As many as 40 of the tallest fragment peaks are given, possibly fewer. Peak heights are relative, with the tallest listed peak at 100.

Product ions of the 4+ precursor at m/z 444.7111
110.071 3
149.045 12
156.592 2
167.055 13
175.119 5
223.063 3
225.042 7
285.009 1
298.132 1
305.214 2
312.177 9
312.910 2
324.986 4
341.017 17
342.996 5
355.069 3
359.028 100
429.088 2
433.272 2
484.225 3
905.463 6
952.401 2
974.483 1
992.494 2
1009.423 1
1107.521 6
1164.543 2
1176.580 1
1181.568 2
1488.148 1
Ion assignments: 175.119 [y1 +R]; 312.177 [y2 +H]; 156.592 [y2++]; 484.225 [y4 +GN(deam)]; 905.463 [b5]; 992.494 [b6 +S]; 1107.521 [b7 +D]; 1164.543 [b8 +G]; 298.132 [y5-NH3++]; 974.483 [b6-H2O]; 110.071 [H immonium]; 305.214 [tag ion]
Candidate: (tmtpro)-AEREDSDGQGN(deam)HR
Estimated confidence: confident, 98%
Error: -0.1 ppm; Bond coverage: 7 of 12; Organism: Mus musculus

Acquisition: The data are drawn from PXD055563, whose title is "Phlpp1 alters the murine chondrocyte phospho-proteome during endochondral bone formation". Taxonomy: Mus musculus. The sample: material: chondrocytes; extract: total protein (unenriched); fraction: 12. Digestion was done with trypsin. Data acquired on Orbitrap Fusion Lumos.